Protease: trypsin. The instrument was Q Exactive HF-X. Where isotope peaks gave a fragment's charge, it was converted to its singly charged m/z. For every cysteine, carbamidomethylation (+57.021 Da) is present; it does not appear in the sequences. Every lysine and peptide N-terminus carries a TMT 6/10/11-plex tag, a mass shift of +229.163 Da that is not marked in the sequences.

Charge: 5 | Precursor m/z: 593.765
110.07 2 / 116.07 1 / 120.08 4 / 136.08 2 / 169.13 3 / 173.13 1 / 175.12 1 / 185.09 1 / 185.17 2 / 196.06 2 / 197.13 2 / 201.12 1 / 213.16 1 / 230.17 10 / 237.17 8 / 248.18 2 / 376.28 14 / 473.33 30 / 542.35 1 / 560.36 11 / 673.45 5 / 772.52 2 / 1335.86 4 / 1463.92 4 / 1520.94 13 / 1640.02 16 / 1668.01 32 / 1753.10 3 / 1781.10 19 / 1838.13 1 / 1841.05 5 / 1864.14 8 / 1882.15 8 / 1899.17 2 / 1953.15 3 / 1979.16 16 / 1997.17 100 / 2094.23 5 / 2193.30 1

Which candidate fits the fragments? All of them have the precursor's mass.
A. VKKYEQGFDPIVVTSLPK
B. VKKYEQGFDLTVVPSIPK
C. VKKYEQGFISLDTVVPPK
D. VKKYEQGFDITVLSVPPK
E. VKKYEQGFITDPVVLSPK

Best fit: E
Tally of matched b and y ions: 8 for A, 9 for B, 8 for C, 8 for D and 15 for E.

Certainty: 99%
Explained peaks: immonium F = 120.08; immonium Y = 136.08; int(PV-CO) = 169.13; int(LS-CO) = 173.13; int(SP) = 185.09; int(VL-CO) = 185.17; int(PV) = 197.13; int(LS) = 201.12; int(VL) = 213.16; whole tag = 230.17; y2^2 = 237.17; y1 = 376.28; y2 = 473.33; y3-H2O = 542.35; y3 = 560.36; y4 = 673.45; y5 = 772.52; b5 = 1335.86; b6 = 1463.92; b7 = 1520.94; a8 = 1640.02; b8 = 1668.01; a9 = 1753.10; b9 = 1781.10; b10-H2O = 1864.14; b10 = 1882.15; b11-H2O = 1979.16; b11 = 1997.17; b12 = 2094.23; b13 = 2193.30